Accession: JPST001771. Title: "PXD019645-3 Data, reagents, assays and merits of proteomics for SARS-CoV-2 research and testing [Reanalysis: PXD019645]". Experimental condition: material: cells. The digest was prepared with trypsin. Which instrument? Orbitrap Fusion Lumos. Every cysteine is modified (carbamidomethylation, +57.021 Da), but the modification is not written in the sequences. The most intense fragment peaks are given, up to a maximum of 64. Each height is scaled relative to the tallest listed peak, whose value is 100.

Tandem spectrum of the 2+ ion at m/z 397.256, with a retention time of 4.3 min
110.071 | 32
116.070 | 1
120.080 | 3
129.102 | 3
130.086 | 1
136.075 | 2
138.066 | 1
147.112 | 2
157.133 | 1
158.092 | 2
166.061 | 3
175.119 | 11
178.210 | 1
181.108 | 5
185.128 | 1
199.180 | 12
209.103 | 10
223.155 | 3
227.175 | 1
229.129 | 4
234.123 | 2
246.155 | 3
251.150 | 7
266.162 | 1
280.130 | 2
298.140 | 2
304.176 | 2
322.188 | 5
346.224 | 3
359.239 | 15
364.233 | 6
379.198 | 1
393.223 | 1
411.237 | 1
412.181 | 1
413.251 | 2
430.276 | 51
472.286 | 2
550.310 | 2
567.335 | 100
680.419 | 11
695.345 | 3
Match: LLHAIAR (confidence 0.45); or ILHALAR (confidence 0.35); or LLHALAR (confidence 0.20)
Annotated peaks for the leading candidate: 567.335 y5; 430.276 y4; 110.071 immonium H; 359.239 y3; 199.180 a2; 175.119 y1; 680.419 y6; 209.103 int. HA; 251.150 int. LH; 364.233 b3; 322.188 int. LHA; 181.108 int. HA-CO; 229.129 y2-NH3; 223.155 int. LH-CO; 246.155 y2; 346.224 b3-H2O; 158.092 y1-NH3; 550.310 y5-NH3; 413.251 y4-NH3; 393.223 int. HAIA; 185.128 int. AI; 157.133 int. AI-CO; 227.175 b2